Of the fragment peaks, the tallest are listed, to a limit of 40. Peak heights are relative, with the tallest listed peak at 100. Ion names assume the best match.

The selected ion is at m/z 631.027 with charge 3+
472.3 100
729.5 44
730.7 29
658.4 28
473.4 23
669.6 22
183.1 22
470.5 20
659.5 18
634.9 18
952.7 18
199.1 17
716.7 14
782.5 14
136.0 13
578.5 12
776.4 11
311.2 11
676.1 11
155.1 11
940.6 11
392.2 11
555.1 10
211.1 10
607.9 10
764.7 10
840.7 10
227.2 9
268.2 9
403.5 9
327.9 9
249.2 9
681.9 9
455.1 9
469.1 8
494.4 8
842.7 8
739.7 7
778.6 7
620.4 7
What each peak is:
y4 472.3
y6 658.4
y7 729.5
y8 842.7
y9^2 470.5
b2 227.2
b6 669.6
b7 782.5
b9 952.7
y4 M+1 473.4
Best hit: LIEQQGLLGPLAADPSLR (confidence 0.90)
Formula: C84H143N23O26 | Calculated mass: 1890.0575 Da | Intensity explained: 45% | Bond coverage: 8 of 17 | Measured neutral mass: 1890.059 Da | Residues whose order the peaks leave open: E3-G6, L8-G9, A13-D14, P15-R18

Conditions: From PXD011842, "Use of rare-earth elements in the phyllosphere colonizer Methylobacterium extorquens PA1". Origin (species): Methylorubrum extorquens PA1. Conditions of this sample: strain: PA1; material: bacterial cells. The digestion used trypsin. For these measurements the instrument was Orbitrap Fusion and fragmentation was done by HCD. The fragment scans are low resolution (about ±0.5 m/z).